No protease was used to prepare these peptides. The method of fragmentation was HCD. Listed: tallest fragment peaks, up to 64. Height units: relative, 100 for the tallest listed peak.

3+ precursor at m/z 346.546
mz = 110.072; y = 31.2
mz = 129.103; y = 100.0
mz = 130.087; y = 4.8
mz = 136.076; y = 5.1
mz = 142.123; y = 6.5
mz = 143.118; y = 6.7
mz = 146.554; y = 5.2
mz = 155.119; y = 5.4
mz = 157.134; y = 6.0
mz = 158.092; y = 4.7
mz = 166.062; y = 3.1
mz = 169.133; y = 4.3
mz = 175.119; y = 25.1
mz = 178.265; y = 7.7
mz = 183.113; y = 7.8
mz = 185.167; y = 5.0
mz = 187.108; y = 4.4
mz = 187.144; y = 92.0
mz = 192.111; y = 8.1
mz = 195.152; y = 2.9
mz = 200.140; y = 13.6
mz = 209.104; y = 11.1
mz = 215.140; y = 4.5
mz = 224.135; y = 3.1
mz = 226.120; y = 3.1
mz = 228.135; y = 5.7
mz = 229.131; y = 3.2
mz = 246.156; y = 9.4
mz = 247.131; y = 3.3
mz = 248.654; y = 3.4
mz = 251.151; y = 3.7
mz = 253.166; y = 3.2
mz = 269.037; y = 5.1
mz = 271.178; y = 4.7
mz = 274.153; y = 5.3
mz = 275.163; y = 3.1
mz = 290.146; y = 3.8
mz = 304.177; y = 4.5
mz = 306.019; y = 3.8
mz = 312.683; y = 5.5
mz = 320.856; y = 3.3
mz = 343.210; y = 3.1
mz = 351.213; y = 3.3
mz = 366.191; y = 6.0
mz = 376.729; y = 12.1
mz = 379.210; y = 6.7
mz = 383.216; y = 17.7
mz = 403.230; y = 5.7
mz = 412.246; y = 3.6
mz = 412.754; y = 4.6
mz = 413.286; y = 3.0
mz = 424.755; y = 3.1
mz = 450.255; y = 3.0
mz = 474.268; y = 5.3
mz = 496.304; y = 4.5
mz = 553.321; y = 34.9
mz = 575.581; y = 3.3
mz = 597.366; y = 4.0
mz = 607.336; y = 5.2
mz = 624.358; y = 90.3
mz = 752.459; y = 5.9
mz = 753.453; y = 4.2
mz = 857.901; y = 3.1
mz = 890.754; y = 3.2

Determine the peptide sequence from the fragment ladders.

A neutral mass of 1036.616 Da follows from the precursor at m/z 346.546 with charge 3+.

The y ions, taken from the C-terminus, build up from water plus a proton (19.018):
y1 175.119: +156.101 = R
y2 246.156: +71.037 = A
y3 383.216: +137.060 = H
y4 496.304: +113.088 = L/I
y5 553.321: +57.017 = G
y6 624.358: +71.037 = A
y7 752.459: +128.101 = K
How far from the last y ion to MH+? 285.16 = a gap that could be V + W

Combined: [285.16]KAGLHAR. These steps give only the mass of each gap. I and L are not distinguished.

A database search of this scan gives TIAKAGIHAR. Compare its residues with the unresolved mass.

285.16 = TIA (calculated 285.169)
Its calculated mass is 1036.614 Da, and the precursor gives 1036.616.

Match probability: 0.99
Assigned peaks: 110.072 = immonium H; 158.092 = y1-NH3; 175.119 = y1; 187.144 = a2; 192.111 = y3^2+; 200.140 = AK internal; 209.104 = HA internal; 215.140 = b2; 229.131 = y2-NH3; 246.156 = y2; 248.654 = y4^2+; 251.151 = IH internal; 271.178 = AKA internal; 312.683 = y6^2+; 366.191 = y3-NH3; 376.729 = y7^2+; 379.210 = AGIH internal; 383.216 = y3; 412.246 = y8^2+; 496.304 = y4; 553.321 = y5; 607.336 = y6-NH3; 624.358 = y6; 752.459 = y7